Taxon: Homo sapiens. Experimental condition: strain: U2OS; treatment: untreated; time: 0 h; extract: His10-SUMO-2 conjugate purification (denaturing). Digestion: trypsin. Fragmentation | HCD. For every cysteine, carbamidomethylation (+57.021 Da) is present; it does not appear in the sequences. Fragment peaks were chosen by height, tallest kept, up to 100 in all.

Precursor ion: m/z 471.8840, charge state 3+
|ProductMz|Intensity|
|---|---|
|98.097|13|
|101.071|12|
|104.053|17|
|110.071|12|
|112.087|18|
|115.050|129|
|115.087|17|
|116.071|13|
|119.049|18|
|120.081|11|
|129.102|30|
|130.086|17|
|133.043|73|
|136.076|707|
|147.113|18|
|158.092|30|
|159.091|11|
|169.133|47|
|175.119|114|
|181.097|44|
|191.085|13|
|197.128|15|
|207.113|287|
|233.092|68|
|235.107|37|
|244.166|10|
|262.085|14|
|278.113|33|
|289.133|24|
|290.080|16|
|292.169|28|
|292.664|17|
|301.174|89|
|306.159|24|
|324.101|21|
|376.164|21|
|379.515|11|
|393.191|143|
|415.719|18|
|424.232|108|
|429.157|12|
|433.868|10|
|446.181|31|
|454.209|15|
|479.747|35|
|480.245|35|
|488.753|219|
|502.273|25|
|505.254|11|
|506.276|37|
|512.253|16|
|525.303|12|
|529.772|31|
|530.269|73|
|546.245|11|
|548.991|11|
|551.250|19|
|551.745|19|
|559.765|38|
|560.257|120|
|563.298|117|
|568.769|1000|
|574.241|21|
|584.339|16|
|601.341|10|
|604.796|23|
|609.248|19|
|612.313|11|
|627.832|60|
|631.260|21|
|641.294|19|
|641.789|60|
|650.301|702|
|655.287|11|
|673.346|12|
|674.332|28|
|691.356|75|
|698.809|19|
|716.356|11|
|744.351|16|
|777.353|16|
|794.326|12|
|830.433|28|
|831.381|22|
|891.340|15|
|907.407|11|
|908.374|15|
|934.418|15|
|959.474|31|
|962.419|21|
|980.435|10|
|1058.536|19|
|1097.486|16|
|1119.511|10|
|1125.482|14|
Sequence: (+43.01)-AYCERQGLSMR
Confidence: high, 99%
Other candidates: none in contention
Elemental formula: C56H92N20O19S2; Theoretical neutral mass: 1412.6289 Da; Mass error: +0.9 ppm; Share of listed intensity explained: 75%; Neutral mass: 1412.630 Da; Stretches of unproven order: none
Matched peaks:
  568.769 y9++
  136.076 Y immonium
  650.301 y10++
  488.753 y8++
  393.191 y3
  115.050 b1
  560.257 y9-NH3++
  563.298 y5
  175.119 y1
  424.232 y7++
  691.356 y6
  133.043 C(cam) immonium
  641.789 y10-NH3++
  559.765 y9-H2O++
  506.276 y4
  480.245 y8-NH3++
  479.747 y8-H2O++
  278.113 b2
  959.474 y8-NH3
  446.181 CER internal
  158.092 y1-NH3
  830.433 y7-NH3
  674.332 y6-NH3
  306.159 y2
  289.133 y2-NH3
  376.164 y3-NH3
  324.101 YC internal
  574.241 CERQ internal
  641.294 y10-H2O++
  609.248 YCER internal
  415.719 y7-NH3++
  112.087 R-NH3 immonium
  104.053 M immonium
  290.080 CE internal
  908.374 b7
  891.340 b7-NH3
  262.085 CE-CO internal
  101.071 Q immonium
  673.346 y6-H2O
  379.515 y9+++
  1119.511 y9-NH3
  433.868 y10+++